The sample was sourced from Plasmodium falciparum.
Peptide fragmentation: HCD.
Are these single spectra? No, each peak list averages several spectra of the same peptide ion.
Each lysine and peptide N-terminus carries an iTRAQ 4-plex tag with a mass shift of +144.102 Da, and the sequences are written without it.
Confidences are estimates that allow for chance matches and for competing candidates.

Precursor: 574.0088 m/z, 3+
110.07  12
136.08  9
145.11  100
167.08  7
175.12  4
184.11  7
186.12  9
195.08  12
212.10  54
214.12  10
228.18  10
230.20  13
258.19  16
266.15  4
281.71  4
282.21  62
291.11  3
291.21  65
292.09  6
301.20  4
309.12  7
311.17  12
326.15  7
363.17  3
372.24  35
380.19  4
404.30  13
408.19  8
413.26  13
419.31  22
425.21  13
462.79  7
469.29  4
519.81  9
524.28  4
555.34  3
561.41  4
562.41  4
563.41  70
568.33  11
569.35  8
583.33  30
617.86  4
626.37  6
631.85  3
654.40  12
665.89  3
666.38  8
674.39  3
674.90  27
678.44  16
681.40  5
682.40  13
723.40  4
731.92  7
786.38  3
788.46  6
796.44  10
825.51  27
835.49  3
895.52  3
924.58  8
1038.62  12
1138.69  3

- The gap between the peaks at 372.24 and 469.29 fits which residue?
  Spacing 97.05 -> proline (P), residue mass 97.05.

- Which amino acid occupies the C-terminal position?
  K = lysine.

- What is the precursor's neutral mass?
  1719.005 Da, obtained as 3 × (m/z − 1.00728).

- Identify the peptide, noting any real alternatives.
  {"INPNVNVFDKK": "99%"}

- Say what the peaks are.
  cleaved tag 145.11, internal NP-CO 184.11, internal NV-CO 186.12, internal NP 212.10, internal NV 214.12, a(1) 230.20, b(1) 258.19, y(2)++ 282.21, y(1) 291.21, internal PNV 311.17, internal NPN 326.15, b(2) 372.24, y(4)++ 413.26, internal NPNV 425.21, y(5)++ 462.79, b(3) 469.29, y(6)++ 519.81, internal PNVNV 524.28, a(4) 555.34, y(2) 563.41, precursor-NH3+++ 568.33, y(7)++ 569.35, b(4) 583.33, y(8)-NH3++ 617.86, y(8)++ 626.37, a(5) 654.40, y(9)-H2O++ 665.89, y(9)-NH3++ 666.38, y(9)++ 674.90, y(3) 678.44, b(5) 682.40, y(10)-NH3++ 723.40, y(10)++ 731.92, b(6) 796.44, y(4) 825.51, b(7) 895.52, y(5) 924.58, y(6) 1038.62